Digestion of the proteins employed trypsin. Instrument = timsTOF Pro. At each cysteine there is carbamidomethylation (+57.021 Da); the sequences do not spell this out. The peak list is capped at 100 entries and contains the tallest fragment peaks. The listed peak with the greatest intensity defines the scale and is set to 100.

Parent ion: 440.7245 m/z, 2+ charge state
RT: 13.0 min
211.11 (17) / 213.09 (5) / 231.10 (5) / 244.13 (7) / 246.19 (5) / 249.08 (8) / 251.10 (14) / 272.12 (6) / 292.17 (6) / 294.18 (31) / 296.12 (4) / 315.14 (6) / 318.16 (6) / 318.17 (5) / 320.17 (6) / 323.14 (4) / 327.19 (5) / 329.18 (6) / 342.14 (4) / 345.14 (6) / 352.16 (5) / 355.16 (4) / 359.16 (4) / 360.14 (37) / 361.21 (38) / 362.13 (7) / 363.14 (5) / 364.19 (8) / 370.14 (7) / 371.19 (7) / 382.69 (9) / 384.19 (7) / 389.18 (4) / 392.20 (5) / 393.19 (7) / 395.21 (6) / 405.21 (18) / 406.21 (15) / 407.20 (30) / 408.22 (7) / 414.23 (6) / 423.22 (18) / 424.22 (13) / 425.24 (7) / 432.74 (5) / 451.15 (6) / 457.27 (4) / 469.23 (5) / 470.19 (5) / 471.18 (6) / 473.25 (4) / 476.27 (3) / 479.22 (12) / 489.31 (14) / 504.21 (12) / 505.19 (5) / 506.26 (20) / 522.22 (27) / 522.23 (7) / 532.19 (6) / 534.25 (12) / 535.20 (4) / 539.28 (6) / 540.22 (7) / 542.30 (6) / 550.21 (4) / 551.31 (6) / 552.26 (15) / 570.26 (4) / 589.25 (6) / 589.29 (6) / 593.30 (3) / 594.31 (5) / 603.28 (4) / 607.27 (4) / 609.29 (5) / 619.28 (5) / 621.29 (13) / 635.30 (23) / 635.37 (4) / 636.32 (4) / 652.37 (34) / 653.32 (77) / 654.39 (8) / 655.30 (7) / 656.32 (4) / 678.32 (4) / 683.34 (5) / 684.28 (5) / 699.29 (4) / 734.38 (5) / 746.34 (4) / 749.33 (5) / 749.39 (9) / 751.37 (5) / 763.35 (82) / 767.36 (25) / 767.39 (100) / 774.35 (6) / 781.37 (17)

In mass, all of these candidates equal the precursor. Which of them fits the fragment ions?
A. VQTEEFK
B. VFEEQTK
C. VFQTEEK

A
Matches among the b and y ions: 6 for A, 1 for B and 1 for C.

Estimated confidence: 0.98
Fragment annotation: b2-NH3 211.11, y2 294.18, y5-H2O 2+ 318.16, b3 329.18, y3-H2O 405.21, y3 423.22, y4-H2O 534.25, y4 552.26, y5-H2O 635.30, y5 653.32, y6-H2O 763.35, y6 781.37
Looks chimeric with: IDYKDVK/2 at m/z 440.74, with y3 361.21, y4 489.31, y5 652.37, y6 767.39